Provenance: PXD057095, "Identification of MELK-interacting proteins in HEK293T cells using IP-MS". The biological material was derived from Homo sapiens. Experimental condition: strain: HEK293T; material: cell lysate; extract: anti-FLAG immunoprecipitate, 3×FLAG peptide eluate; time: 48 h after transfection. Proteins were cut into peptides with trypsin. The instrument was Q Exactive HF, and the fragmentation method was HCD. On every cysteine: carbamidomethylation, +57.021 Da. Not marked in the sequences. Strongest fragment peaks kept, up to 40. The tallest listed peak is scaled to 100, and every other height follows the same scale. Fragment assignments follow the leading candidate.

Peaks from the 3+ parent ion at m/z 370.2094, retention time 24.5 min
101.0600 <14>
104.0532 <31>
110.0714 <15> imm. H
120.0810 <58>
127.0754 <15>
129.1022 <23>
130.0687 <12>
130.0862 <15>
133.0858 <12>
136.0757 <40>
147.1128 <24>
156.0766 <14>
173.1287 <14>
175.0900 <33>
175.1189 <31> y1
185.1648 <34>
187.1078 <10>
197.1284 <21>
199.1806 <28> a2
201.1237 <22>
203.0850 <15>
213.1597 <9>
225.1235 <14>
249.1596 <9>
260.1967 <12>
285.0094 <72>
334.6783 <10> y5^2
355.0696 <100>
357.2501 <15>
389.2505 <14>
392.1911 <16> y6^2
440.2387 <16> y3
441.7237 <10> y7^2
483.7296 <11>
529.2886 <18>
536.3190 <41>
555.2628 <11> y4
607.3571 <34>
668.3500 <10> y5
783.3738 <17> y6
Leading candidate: LLVDLDHQR - 99%
Modified residues: none | Molecular formula: C48H81N15O15 | Monoisotopic mass: 1107.6037 Da | Precursor mass error: +2.4 ppm | Bond coverage: 6 of 8 | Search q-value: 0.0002 | From protein: Myosin-9 (MYH9, P35579) | Organism: Homo sapiens | Precursor neutral mass: 1107.606 Da | Specificity: one end was not made by the enzyme | Residues whose order the peaks leave open: H7-Q8